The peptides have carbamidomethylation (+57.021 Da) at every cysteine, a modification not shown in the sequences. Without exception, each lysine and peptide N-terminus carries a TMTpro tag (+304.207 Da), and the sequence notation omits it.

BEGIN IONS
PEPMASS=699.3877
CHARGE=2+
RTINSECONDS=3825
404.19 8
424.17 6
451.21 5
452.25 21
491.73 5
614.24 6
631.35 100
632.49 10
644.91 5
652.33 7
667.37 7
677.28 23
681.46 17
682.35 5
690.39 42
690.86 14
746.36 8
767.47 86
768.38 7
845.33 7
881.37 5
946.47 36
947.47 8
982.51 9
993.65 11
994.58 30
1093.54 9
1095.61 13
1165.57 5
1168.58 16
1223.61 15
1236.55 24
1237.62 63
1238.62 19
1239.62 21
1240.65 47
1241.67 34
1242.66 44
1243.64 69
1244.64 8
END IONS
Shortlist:
#1 FTVDNTIGAR (prob. 99%)
Precursor error: -1.9 ppm
Share of listed intensity explained: 44%
Backbone bonds with an ion: 8 of 9
Source protein: Beta-glucosidase (KY5_2472c, A0A291Q6S7)
Position in protein: 172-181
Species: Streptomyces formicae
Neutral mass: 1396.761 Da
Fragment matches:
mz,ion
424.17,a1
452.25,b1
614.24,y6-NH3
631.35,y6
632.49,y6 isotope
652.33,b3
690.39,precursor-H2O++
746.36,y7
767.47,b4
768.38,b4 isotope
845.33,y8
881.37,b5
946.47,y9
947.47,y9 isotope
982.51,b6
1095.61,b7
1223.61,b9

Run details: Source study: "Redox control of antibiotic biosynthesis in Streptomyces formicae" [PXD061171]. Source species: Streptomyces formicae. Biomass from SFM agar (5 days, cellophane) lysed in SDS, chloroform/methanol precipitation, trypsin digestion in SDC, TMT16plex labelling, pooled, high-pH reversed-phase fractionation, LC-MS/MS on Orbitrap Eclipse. Experimental condition: material: whole-cell biomass; medium: SFM agar; time: 5 days growth. Digestion: trypsin. The instrument was Orbitrap Eclipse, and the fragmentation method was CID. Fragment masses are of low resolution, good to about 0.5 m/z.